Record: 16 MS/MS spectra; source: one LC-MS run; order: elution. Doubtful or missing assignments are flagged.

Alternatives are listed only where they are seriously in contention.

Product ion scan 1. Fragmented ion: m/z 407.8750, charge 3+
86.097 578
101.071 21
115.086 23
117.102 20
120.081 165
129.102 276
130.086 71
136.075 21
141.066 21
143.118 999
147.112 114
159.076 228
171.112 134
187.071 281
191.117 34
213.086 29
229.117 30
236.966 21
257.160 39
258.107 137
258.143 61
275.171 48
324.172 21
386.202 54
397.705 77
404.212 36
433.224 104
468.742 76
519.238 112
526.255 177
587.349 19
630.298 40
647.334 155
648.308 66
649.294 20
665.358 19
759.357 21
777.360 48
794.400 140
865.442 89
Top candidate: GLDAAFKDEQK
Confidence: confident
Protein match: Electron carrier protein (BATR1942_02915, A0ABN3Z7X8); Residues: 93-103; Species: Bacillus atrophaeus; Neutral mass: 1220.603 Da
Peaks accounted for: 86.097 [immonium L/I] | 101.071 [immonium Q] | 120.081 [immonium F] | 129.102 [y1-H2O] | 130.086 [y1-NH3] | 143.118 [a2] | 147.112 [y1] | 159.076 [DA-CO internal] | 171.112 [b2] | 187.071 [DA internal] | 229.117 [LD internal] | 257.160 [y2-H2O] | 258.107 [EQ internal] | 258.143 [a3] | 275.171 [y2] | 324.172 [y5^2] | 386.202 [y3-H2O] | 397.705 [y6^2] | 404.212 [y3] | 433.224 [y7^2] | 468.742 [y8^2] | 519.238 [y4] | 526.255 [y9^2] | 647.334 [y5] | 794.400 [y6] | 865.442 [y7]

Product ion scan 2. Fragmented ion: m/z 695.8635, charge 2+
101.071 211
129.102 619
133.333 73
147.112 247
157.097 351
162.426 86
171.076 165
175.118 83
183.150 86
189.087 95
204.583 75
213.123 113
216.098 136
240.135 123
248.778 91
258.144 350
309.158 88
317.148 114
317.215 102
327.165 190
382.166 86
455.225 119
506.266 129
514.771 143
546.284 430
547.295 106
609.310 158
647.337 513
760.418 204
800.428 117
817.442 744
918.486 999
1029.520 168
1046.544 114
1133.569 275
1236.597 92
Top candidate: GVTSQTGLTGGDAVK
Confidence: confident
Protein match: L-serine dehydratase (BATR1942_05725, A0ABM5LW52); Residues: 59-73; Species: Bacillus atrophaeus; Neutral mass: 1389.712 Da
Peaks accounted for: 101.071 [immonium Q] | 129.102 [a2] | 147.112 [y1] | 157.097 [b2] | 171.076 [TS-H2O internal] | 189.087 [TS internal] | 216.098 [SQ internal] | 240.135 [b3-H2O] | 258.144 [b3] | 317.215 [y3] | 327.165 [b4-H2O] | 455.225 [b5-H2O] | 514.771 [y11-H2O^2] | 546.284 [y6] | 609.310 [y13-NH3^2] | 647.337 [y7] | 760.418 [y8] | 800.428 [y9-NH3] | 817.442 [y9] | 918.486 [y10] | 1029.520 [y11-NH3] | 1046.544 [y11] | 1133.569 [y12]

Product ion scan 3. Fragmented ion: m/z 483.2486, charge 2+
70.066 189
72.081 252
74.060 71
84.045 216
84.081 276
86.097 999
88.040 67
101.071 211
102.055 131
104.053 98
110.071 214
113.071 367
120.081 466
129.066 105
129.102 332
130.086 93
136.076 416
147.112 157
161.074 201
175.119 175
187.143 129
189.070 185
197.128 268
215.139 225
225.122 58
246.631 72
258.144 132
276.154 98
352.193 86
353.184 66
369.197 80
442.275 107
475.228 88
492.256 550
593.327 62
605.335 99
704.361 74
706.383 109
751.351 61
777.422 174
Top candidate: GMATLPGYR
Confidence: confident
Protein match: YitI (BATR1942_03135, A0ABM5LV12); Residues: 74-82; Species: Bacillus atrophaeus; Neutral mass: 964.483 Da
Peaks accounted for: 70.066 [immonium P] | 74.060 [immonium T] | 86.097 [immonium L/I] | 104.053 [immonium M] | 136.076 [immonium Y] | 161.074 [a2] | 175.119 [y1] | 187.143 [TL-CO internal] | 189.070 [b2] | 197.128 [TL-H2O internal] | 215.139 [TL internal] | 246.631 [y4^2] | 475.228 [y4-NH3] | 492.256 [y4] | 605.335 [y5] | 706.383 [y6] | 777.422 [y7]

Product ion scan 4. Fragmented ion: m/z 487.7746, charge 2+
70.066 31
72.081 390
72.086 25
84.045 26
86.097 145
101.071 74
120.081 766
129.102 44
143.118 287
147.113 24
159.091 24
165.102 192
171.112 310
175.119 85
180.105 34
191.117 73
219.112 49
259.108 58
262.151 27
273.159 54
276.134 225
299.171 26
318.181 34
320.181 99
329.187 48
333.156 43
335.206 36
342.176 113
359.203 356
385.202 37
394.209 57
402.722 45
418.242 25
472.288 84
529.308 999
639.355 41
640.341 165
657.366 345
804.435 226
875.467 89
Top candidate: VAFQGLPSR
Confidence: confident
Protein match: Urocanate hydratase (hutU, A0ABM5M2R1); Residues: 397-405; Species: Bacillus atrophaeus; Neutral mass: 973.535 Da
Peaks accounted for: 70.066 [immonium P] | 72.081 [immonium V] | 84.045 [immonium Q-NH3] | 86.097 [immonium L/I] | 101.071 [immonium Q] | 120.081 [immonium F] | 143.118 [a2] | 171.112 [b2] | 175.119 [y1] | 191.117 [AF-CO internal] | 219.112 [AF internal] | 262.151 [y2] | 276.134 [FQ internal] | 299.171 [QGL internal] | 318.181 [b3] | 320.181 [y6-H2O^2] | 329.187 [y6^2] | 333.156 [FQG internal] | 342.176 [y3-NH3] | 359.203 [y3] | 394.209 [y7-NH3^2] | 402.722 [y7^2] | 472.288 [y4] | 529.308 [y5] | 639.355 [y6-H2O] | 640.341 [y6-NH3] | 657.366 [y6] | 804.435 [y7] | 875.467 [y8]

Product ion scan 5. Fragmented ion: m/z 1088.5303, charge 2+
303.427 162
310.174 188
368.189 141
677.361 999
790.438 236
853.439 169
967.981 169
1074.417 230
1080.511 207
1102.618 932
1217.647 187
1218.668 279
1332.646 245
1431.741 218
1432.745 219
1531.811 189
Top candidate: NQGGDSSVVDDPSKLPQAAYK
Confidence: probable
Protein match: Pyrimidine-nucleoside phosphorylase (BATR1942_17740, A0ABM5M2R0); Residues: 315-335; Species: Bacillus atrophaeus; Neutral mass: 2175.046 Da
Peaks accounted for: 310.174 [y2] | 368.189 [PQAA internal] | 677.361 [y6] | 790.438 [y7] | 1074.417 [b11] | 1102.618 [y10] | 1217.647 [y11] | 1431.741 [y13] | 1432.745 [y13 isotope]

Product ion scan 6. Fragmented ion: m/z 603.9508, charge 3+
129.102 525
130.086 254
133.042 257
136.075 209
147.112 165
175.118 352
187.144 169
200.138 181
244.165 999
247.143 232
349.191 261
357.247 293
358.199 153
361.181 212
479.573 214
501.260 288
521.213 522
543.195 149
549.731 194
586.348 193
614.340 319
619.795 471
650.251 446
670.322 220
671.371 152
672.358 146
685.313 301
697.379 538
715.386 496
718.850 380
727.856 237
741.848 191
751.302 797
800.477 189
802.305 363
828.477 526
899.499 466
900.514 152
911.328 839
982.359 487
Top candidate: MRVNITLAC[+57.0215]TEC[+57.0215]GER
Confidence: confident
Protein match: Large ribosomal subunit protein bL33 (rpmG, A0ABM5LZ52); Residues: 1-15; Species: Bacillus atrophaeus; Neutral mass: 1808.831 Da
Peaks accounted for: 133.042 [immonium C(cam)] | 175.118 [y1] | 349.191 [b6-H2O^2] | 358.199 [b6^2] | 361.181 [y3] | 501.260 [b4] | 521.213 [y4] | 586.348 [a5] | 614.340 [b5] | 650.251 [y5] | 697.379 [b6-H2O] | 715.386 [b6] | 751.302 [y6] | 800.477 [a7] | 828.477 [b7] | 899.499 [b8] | 911.328 [y7] | 982.359 [y8]

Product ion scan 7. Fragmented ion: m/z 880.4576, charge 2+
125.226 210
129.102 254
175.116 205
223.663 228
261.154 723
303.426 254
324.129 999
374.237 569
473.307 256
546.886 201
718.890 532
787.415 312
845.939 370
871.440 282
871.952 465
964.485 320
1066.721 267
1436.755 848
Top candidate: EGHPYFDKDVVVIGGK
Confidence: probable
Protein match: FAD-dependent disulfide oxidoreductase (BATR1942_09355, A0ABN3ZC93); Residues: 151-166; Species: Bacillus atrophaeus; Neutral mass: 1758.901 Da
Peaks accounted for: 129.102 [y1-H2O] | 261.154 [y3] | 324.129 [b3] | 374.237 [y4] | 473.307 [y5] | 718.890 [y13^2] | 787.415 [y14^2] | 871.440 [parent-H2O^2] | 871.952 [parent-NH3^2] | 1436.755 [y13]

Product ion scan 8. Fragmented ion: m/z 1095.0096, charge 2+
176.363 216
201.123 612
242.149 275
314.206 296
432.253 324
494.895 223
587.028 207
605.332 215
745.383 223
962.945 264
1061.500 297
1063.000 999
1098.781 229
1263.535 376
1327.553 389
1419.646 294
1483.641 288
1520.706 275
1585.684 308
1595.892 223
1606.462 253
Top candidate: SIIQYTGVSDC[+57.0215]KM[+15.9949]EEGSLR
Confidence: probable
Protein match: Aspartyl/glutamyl-tRNA(Asn/Gln) amidotransferase subunit B (gatB, A0ABM5LTF7); Residues: 173-191; Species: Bacillus atrophaeus; Neutral mass: 2188.005 Da
Peaks accounted for: 201.123 [b2] | 314.206 [b3] | 432.253 [y4] | 605.332 [b5] | 745.383 [b7-H2O] | 1061.500 [y9-CH4SO] | 1327.553 [y11] | 1419.646 [y13-CH4SO] | 1483.641 [y13]

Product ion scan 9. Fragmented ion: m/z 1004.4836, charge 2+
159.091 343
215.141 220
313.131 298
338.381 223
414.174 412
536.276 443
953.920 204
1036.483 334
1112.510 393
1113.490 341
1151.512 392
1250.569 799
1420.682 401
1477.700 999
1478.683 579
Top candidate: GSWTVGGIVDNSADSKTDAK
Confidence: probable
Protein match: Uncharacterized protein (BATR1942_03655, A0ABM5LV06); Residues: 614-633; Species: Bacillus atrophaeus; Neutral mass: 2006.953 Da
Peaks accounted for: 159.091 [immonium W] | 313.131 [b3-H2O] | 414.174 [b4-H2O] | 1036.483 [y10] | 1151.512 [y11] | 1250.569 [y12] | 1420.682 [y14] | 1477.700 [y15]

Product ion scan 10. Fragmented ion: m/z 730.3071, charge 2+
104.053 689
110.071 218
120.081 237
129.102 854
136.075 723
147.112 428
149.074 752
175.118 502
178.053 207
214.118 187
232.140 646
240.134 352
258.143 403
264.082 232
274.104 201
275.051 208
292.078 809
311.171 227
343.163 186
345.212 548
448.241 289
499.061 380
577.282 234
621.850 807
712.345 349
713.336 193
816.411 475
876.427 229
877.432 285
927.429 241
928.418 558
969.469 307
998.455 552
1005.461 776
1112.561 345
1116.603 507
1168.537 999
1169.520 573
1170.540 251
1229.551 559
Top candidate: MC[+57.0215]YEDALETAEK
Confidence: confident
Protein match: RapI (BATR1942_01315, A0ABN3ZAT4); Residues: 205-216; Species: Bacillus atrophaeus; Neutral mass: 1458.600 Da
Peaks accounted for: 104.053 [immonium M] | 129.102 [y1-H2O] | 136.075 [immonium Y] | 147.112 [y1] | 258.143 [y2-H2O] | 264.082 [a2] | 292.078 [b2] | 448.241 [y4] | 577.282 [y5] | 876.427 [y8] | 1005.461 [y9] | 1168.537 [y10]

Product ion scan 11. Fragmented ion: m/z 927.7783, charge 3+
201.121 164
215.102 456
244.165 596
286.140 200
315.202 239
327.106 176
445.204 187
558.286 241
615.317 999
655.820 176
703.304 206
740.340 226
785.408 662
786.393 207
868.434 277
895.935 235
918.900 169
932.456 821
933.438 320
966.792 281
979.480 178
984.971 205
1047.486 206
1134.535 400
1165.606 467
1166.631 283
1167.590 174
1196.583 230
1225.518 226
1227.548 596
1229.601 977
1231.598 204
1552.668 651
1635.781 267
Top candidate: VDIGEGQNPHVNYEPSIM[+15.9949]GGLNEAPK
Confidence: probable
Protein match: Catalase (BATR1942_17275, A0ABM5M2Q5); Residues: 408-433; Species: Bacillus atrophaeus; Neutral mass: 2780.313 Da
Peaks accounted for: 201.121 [SI internal] | 215.102 [b2] | 244.165 [y2] | 286.140 [DIG internal] | 315.202 [y3] | 558.286 [y5] | 615.317 [y12^2] | 740.340 [PHVNYE internal] | 785.408 [y8] | 932.456 [y9] | 984.971 [y18^2] | 1047.486 [b10] | 1134.535 [y21^2] | 1227.548 [y23^2] | 1229.601 [y12] | 1635.781 [y15]

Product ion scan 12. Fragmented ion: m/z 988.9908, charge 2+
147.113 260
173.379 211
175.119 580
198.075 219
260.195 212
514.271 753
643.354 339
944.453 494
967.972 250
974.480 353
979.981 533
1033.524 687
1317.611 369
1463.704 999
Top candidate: SGGGVRPGFEGGQMPLFQR
Confidence: possible
Neutral mass: 1975.967 Da
Peaks accounted for: 175.119 [y1] | 514.271 [b6] | 643.354 [y5-NH3] | 944.453 [b10] | 979.981 [parent-H2O^2] | 1033.524 [y9] | 1317.611 [b14] | 1463.704 [y13]

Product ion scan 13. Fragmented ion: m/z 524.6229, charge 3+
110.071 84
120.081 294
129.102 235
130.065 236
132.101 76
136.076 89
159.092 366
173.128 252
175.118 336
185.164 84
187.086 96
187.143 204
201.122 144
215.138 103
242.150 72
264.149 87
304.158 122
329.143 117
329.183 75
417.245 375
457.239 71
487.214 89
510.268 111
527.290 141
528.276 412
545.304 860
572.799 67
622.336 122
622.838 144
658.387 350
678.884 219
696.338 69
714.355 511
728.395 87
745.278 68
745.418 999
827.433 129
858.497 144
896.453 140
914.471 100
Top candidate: KAQEAWLSIQLER
Confidence: confident
Protein match: Peptidoglycan glycosyltransferase (Penicillin-binding proteins 1A and 1B) (BATR1942_09020, A0ABN3ZBA4); Residues: 173-185; Species: Bacillus atrophaeus; Neutral mass: 1570.847 Da
Peaks accounted for: 159.092 [immonium W] | 173.128 [LS-CO internal] | 175.118 [y1] | 201.122 [LS internal] | 242.150 [IQ internal] | 264.149 [y4-H2O^2] | 304.158 [y2] | 329.143 [AQE internal] | 329.183 [SIQ internal] | 417.245 [y3] | 457.239 [b4] | 510.268 [b5-H2O] | 527.290 [y4-H2O] | 528.276 [b5] | 545.304 [y4] | 622.838 [y10^2] | 658.387 [y5] | 696.338 [b6-H2O] | 714.355 [b6] | 728.395 [y6-NH3] | 745.418 [y6] | 827.433 [b7] | 858.497 [y7] | 896.453 [b8-H2O] | 914.471 [b8]

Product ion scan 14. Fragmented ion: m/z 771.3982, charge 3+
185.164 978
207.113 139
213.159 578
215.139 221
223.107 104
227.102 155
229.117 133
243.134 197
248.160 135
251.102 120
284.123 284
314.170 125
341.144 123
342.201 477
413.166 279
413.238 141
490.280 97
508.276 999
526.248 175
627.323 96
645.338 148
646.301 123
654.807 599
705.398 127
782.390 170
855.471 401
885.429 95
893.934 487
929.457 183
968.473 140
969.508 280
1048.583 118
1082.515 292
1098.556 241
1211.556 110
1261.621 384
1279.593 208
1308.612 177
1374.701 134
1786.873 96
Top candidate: LVELAPADELYENPLHPYTK
Confidence: confident
Protein match: Oligopeptide ABC transporter ATP-binding protein (BATR1942_03370, A0ABN3Z9S8); Residues: 229-248; Species: Bacillus atrophaeus; Neutral mass: 2311.173 Da
Peaks accounted for: 185.164 [a2] | 213.159 [b2] | 215.139 [EL-CO internal] | 229.117 [VE internal] | 243.134 [EL internal] | 248.160 [y2] | 284.123 [PAD internal] | 314.170 [ELA internal] | 341.144 [ENP internal] | 342.201 [b3] | 413.166 [PADE internal] | 413.238 [VELA internal] | 508.276 [y4] | 526.248 [PADEL internal] | 627.323 [y5-H2O] | 645.338 [y5] | 855.471 [y7] | 885.429 [y15-NH3^2] | 893.934 [y15^2] | 929.457 [y16^2] | 969.508 [y8] | 1098.556 [y9] | 1261.621 [y10] | 1374.701 [y11] | 1786.873 [y15]
Probably mixed in: FSPENWYETIEK/2 at m/z 771.86, with 782.390 [y6] | 968.473 [y7] | 1082.515 [y8] | 1211.556 [y9] | 1308.612 [y10]

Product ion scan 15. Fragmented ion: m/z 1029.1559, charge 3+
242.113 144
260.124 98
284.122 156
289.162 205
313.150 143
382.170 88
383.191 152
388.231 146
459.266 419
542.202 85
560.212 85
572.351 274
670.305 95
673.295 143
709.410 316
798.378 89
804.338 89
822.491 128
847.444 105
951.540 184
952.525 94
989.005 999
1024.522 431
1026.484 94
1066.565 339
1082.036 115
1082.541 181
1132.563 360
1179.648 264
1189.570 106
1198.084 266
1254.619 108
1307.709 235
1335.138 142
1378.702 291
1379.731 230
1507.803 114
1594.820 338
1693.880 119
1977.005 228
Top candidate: TASASC[+57.0215]LMTDAPGEVSEAQLDELHLAVNR
Confidence: confident
Protein match: Aspartate--tRNA(Asp/Asn) ligase (aspS, A0ABM5LZS3); Residues: 560-588; Species: Bacillus atrophaeus; Neutral mass: 3084.446 Da
Peaks accounted for: 242.113 [b3-H2O] | 260.124 [b3] | 284.122 [DAP internal] | 289.162 [y2] | 313.150 [b4-H2O] | 383.191 [PGEV internal] | 388.231 [y3] | 459.266 [y4] | 560.212 [b6-H2O] | 572.351 [y5] | 673.295 [b7-H2O] | 709.410 [y6] | 804.338 [b8-H2O] | 822.491 [y7] | 847.444 [y15^2] | 951.540 [y8] | 989.005 [y18^2] | 1024.522 [y19^2] | 1066.565 [y9] | 1082.036 [y20^2] | 1082.541 [y20^2 isotope] | 1132.563 [y21^2] | 1179.648 [y10] | 1189.570 [y22-NH3^2] | 1198.084 [y22^2] | 1254.619 [y23^2] | 1307.709 [y11] | 1594.820 [y14] | 1693.880 [y15] | 1977.005 [y18]

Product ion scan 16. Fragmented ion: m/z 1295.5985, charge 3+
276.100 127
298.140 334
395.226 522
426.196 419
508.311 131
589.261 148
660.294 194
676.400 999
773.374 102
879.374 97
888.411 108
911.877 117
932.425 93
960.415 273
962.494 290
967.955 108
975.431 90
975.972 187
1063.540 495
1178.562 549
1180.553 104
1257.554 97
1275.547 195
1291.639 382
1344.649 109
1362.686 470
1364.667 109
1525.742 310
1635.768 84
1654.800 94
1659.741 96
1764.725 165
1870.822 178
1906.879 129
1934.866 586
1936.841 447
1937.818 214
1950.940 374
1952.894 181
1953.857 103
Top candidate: M[+15.9949]QGYDVLHPMGWDAFGLPAEQYALDTGNDPAIFTK
Confidence: probable
Protein match: Leucine--tRNA ligase (leuS, A0ABM5M0D6); Residues: 67-101; Species: Bacillus atrophaeus; Neutral mass: 3883.774 Da
Peaks accounted for: 276.100 [b2] | 298.140 [PAE internal] | 395.226 [y3] | 426.196 [PAEQ internal] | 508.311 [y4] | 589.261 [PAEQY internal] | 660.294 [PAEQYA internal] | 676.400 [y6] | 932.425 [a8] | 960.415 [b8] | 962.494 [y9] | 975.972 [y18^2] | 1063.540 [y10] | 1178.562 [y11] | 1291.639 [y12] | 1362.686 [y13] | 1525.742 [y14] | 1764.725 [b15] | 1934.866 [b17] | 1950.940 [y18]

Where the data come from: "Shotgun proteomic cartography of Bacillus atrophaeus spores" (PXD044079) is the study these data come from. The biological material was derived from Bacillus atrophaeus ATCC 9372. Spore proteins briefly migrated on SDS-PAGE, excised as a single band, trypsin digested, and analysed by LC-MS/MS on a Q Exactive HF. Recorded for this sample: strain: ATCC 9372; material: spores; extract: SDS-PAGE single band, trypsin digest. Digestion enzyme: trypsin. Spectra were acquired on Q Exactive HF.